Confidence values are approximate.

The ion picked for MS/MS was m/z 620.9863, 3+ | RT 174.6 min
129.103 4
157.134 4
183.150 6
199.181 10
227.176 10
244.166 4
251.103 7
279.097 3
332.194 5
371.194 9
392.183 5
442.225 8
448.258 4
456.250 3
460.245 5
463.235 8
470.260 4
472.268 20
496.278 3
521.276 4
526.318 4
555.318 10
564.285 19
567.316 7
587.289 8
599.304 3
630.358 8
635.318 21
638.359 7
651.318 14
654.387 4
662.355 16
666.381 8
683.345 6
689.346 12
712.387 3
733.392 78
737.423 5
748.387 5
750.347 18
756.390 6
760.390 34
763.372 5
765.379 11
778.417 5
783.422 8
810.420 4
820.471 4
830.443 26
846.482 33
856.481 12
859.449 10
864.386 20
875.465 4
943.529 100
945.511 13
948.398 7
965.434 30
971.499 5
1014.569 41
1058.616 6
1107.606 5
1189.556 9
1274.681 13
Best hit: ALQELVEITNDATMANK
Certainty: almost certain, 99%
Elemental formula: C78H133N21O29S
Precursor mass error: +3.9 ppm
Bond coverage: 11 of 16
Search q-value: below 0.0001
Measured neutral mass: 1859.937 Da
Fragment ions:
y1-H2O 129.103
a2 157.134
y3 332.194
internal LQE 371.194
b4 442.225
y4 463.235
internal QELV 470.260
b5 555.318
y5 564.285
y6 635.318
b6 654.387
y7 750.347
b7 783.422
y8 864.386
y9-NH3 948.398
y9 965.434
y11-H2O 1189.556
Looks chimeric with: LLAPIAVDAVMK (2+), giving b2 227.176, y4 448.258, y6 662.355, y7 733.392, y8 846.482, y9 943.529, y10 1014.569

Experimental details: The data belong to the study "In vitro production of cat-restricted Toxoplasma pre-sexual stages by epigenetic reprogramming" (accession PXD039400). Species listed for the study: Homo sapiens and Toxoplasma gondii RH. Protease: trypsin. Analysis was carried out on Q Exactive HF.